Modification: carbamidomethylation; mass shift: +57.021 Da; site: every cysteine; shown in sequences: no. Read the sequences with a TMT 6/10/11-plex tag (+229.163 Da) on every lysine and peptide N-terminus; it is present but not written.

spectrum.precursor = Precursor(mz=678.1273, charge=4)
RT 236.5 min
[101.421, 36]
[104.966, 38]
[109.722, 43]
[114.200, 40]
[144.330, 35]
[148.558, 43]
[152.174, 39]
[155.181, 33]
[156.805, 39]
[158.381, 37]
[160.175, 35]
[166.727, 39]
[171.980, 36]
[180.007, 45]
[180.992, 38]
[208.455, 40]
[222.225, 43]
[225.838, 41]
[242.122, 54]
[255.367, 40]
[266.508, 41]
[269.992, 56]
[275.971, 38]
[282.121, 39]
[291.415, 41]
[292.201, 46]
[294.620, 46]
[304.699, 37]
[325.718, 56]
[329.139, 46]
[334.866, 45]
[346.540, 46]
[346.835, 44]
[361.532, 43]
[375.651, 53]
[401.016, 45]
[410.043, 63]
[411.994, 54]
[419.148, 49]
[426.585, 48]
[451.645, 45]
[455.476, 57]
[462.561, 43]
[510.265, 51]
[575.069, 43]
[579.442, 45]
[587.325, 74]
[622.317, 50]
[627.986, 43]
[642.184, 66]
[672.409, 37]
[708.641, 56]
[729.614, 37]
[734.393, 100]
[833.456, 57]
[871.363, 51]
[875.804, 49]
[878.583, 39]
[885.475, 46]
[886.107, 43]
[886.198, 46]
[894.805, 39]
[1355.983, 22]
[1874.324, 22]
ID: ELDFVGEVITAFDLGKDQVR [0.60]
Measured neutral mass: 2708.480 Da
Matched peaks: b3 (587.325); b4 (734.393); b5 (833.456)

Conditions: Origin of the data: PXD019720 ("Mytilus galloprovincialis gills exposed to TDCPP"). Sample from Mytilus galloprovincialis. The digest was prepared with trypsin. Data were collected on LTQ Orbitrap Elite.